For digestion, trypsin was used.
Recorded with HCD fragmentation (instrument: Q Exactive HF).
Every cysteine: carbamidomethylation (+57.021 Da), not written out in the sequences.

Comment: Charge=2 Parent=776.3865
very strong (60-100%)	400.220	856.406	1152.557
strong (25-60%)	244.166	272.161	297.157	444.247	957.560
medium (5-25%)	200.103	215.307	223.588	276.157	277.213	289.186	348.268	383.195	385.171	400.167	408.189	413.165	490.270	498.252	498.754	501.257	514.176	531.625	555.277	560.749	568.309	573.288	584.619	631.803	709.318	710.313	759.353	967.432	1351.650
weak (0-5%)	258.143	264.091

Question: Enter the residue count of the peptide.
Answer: 14 amino acid residues.

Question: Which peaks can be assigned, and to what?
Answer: 276.16 is y2; 444.25 is y4; 573.29 is y5; 759.35 is y7; 856.41 is y8; 1152.56 is y11; 1351.65 is y13; 272.16 is b2; 400.22 is b3; 568.31 is b5; 258.14 is y2-H2O; 555.28 is y5-H2O; 967.43 is y9-NH3; 631.80 is y12-H2O++; 383.20 is b3-NH3; 244.17 is a2; 200.10 is internal-AQ; 297.16 is internal-AQP; 413.17 is internal-PADE

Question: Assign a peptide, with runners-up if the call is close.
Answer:
* K[+72.0211]AQPAQPADEPAEK	probable

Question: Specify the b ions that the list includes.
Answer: b2, b3 and b5.